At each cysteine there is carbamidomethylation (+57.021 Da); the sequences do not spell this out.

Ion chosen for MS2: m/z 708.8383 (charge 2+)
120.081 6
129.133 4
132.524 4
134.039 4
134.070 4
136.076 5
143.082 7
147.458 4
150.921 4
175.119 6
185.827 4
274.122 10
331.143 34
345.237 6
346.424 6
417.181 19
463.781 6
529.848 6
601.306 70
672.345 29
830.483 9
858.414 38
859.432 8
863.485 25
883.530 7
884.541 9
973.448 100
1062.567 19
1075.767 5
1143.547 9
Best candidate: (carb)-VMGIDWAPNTNR [probable]
Calculated monoisotopic mass: 1415.6616 Da
Matched intensity: 69%
Backbone bonds with an ion: 8 of 11
Residues whose order the peaks leave open: P8-N11
Peak annotations: 175.119 [y1 +R], 601.306 [y5], 672.345 [y6 +A], 858.414 [y7 +W], 973.448 [y8 +D], 1143.547 [y10 +GI], 143.082 [b1 +(carb)-V], 274.122 [b2 +M], 331.143 [b3 +G], 417.181 [internal MGID]

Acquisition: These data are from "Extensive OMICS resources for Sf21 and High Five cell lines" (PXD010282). The study covers Spodoptera frugiperda and Trichoplusia ni. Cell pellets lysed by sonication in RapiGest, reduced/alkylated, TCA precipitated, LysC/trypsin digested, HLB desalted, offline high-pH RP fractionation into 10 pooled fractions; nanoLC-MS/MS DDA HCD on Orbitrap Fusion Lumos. Experimental condition: strain: High Five; material: cells; extract: tryptic peptides, high pH reversed-phase prefractionated; method: MaxQuant Andromeda peak list, HCD FTMS. The proteins underwent trypsin digestion. Charge deconvolution was applied to those fragments whose charge was readable.